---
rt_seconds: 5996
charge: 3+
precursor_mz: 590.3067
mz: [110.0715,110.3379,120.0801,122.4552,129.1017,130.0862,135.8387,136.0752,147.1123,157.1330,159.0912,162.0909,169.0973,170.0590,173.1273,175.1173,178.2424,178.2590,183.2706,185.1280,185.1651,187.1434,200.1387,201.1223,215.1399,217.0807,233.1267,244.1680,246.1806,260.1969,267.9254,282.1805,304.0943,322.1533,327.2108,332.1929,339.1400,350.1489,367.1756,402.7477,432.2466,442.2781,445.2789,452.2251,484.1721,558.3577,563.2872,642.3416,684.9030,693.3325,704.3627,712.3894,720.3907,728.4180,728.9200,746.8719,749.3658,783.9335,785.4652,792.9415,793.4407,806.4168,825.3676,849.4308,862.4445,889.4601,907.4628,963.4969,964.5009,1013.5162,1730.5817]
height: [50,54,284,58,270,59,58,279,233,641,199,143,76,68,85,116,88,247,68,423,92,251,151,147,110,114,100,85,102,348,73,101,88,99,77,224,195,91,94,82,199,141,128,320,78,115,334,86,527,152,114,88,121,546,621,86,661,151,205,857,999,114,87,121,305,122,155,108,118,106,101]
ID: SNHLPSGLTLWMGDIK
Probability correct: 99%
Modified residues: none
Formula: C79H125N21O23S
Calculated mass: 1767.8978 Da
Precursor mass error: +0.3 ppm
Explained intensity: 29%
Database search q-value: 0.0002
Precursor neutral mass: 1767.898 Da
Marked peaks: 110.07 imm(H), 129.10 y1-H2O, 130.09 y1-NH3, 147.11 y1, 159.09 imm(W), 260.20 y2, 304.09 int(MGD), 339.14 b3, 432.25 y4, 452.23 b4, 563.29 y5, 693.33 b7, 749.37 y6, 806.42 b8, 862.44 y7, 889.46 b9-H2O, 907.46 b9, 963.50 y8, 964.50 y8 M+1

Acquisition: The sample: organism: Saccharomyces cerevisiae. Digestion protease: trypsin. The fragments were produced by HCD.